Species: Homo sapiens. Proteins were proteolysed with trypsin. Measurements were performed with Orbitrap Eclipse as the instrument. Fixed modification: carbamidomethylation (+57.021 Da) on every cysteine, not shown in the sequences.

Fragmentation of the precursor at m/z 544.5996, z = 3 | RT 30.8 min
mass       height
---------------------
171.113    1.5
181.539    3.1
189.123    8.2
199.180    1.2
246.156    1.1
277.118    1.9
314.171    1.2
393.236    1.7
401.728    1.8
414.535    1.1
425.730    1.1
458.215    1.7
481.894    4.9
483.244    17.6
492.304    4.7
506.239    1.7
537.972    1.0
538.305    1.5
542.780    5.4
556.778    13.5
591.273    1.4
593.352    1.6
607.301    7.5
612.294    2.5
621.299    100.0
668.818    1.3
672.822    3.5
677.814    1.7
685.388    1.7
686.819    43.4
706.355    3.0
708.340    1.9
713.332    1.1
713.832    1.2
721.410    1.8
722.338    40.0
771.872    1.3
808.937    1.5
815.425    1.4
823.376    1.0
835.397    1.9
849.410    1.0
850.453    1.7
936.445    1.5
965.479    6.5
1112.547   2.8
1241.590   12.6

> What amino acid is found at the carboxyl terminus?
Alanine [A].

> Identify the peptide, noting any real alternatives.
{"RVHVTQEDFEMAVA": "99%"}

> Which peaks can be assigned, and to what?
y2-H2O+ = 171.113; y2+ = 189.123; int FE = 277.118; b3+ = 393.236; b7++ = 425.730; b8++ = 483.244; b4+ = 492.304; b9++ = 556.778; b5+ = 593.352; b10-H2O++ = 612.294; b10++ = 621.299; b11-H2O++ = 677.814; b11++ = 686.819; b12-H2O++ = 713.332; b12-H2O++ M+1 = 713.832; b6+ = 721.410; b12++ = 722.338; b13++ = 771.872; b7+ = 850.453; b8+ = 965.479; b9+ = 1112.547; b10+ = 1241.590